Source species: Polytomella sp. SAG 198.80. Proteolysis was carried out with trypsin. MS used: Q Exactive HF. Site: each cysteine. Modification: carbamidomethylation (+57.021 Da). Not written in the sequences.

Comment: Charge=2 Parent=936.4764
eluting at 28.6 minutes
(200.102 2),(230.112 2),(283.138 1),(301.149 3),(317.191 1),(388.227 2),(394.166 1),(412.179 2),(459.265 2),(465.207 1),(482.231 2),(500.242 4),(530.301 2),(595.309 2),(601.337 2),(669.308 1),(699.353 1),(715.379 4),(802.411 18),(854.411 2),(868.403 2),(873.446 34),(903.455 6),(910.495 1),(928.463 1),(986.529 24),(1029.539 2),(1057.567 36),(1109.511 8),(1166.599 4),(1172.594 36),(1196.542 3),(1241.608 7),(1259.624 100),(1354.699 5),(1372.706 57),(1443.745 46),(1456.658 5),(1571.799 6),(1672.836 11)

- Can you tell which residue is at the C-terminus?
  R, arginine.

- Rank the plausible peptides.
  1) AQTQALSDALASNAAAAAAR 99%

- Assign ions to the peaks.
  b2 200.10, internal QT 230.11, b3-H2O 283.14, b3 301.15, y3 317.19, y4 388.23, b4-NH3 412.18, y5 459.27, b5-H2O 482.23, b5 500.24, y6 530.30, y7 601.34, y8 715.38, y9 802.41, b9-H2O 868.40, y10 873.45, y11 986.53, y12 1057.57, y13 1172.59, y14-H2O 1241.61, y14 1259.62, y15-H2O 1354.70, y15 1372.71, y16 1443.75, y17 1571.80, y18 1672.84

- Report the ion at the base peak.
  Ion y14 is the peak at m/z 1259.624: the last 14 residues (SDALASNAAAAAAR), charge 1+.